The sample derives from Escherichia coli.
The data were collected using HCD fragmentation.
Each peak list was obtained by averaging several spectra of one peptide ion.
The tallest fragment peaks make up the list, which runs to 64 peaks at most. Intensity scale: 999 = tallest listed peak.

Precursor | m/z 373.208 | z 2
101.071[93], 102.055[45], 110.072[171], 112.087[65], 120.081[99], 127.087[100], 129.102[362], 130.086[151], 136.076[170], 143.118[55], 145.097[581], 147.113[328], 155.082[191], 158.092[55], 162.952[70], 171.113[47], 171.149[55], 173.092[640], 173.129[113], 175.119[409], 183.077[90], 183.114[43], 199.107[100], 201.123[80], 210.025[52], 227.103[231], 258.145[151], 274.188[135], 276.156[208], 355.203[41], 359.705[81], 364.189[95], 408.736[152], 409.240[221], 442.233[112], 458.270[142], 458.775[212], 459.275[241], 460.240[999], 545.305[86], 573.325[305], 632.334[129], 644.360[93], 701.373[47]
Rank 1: TAIPSEK
P(correct): 0.99
Residues the ladder does not order: P4-S5
Assignments: E immonium at 102.055, y1-H2O at 129.102, y1-NH3 at 130.086, a2 at 145.097, y1 at 147.113, b2-H2O at 155.082, b2 at 173.092, y2-H2O at 258.145, y2 at 276.156, y4-H2O at 442.233, y4 at 460.240, y5 at 573.325, y6 at 644.360